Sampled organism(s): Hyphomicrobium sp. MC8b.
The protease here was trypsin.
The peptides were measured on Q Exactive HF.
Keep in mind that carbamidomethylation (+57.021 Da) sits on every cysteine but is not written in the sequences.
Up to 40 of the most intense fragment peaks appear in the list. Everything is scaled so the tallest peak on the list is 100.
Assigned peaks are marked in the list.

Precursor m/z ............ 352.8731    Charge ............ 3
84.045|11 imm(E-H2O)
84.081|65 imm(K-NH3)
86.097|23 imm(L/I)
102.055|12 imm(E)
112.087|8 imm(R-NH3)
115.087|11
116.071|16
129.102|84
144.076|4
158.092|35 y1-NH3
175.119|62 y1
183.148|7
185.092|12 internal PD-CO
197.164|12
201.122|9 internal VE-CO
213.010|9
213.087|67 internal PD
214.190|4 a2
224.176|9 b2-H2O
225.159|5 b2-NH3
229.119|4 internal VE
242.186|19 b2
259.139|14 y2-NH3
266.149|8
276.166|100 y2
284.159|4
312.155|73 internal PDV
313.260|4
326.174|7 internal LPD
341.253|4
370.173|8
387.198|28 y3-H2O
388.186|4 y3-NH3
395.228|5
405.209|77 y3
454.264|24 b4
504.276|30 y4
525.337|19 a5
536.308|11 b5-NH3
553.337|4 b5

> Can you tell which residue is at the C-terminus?
R, arginine.

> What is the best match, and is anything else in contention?
KLPDVVETR
Reliability: 0.99
Alternatives: none

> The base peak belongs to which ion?
The signal at m/z 276.166 corresponds to y2, namely the last 2 residues (TR), charge 1+.

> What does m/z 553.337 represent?
It is b5 at m/z 553.337: the first 5 residues (KLPDV), charge 1+.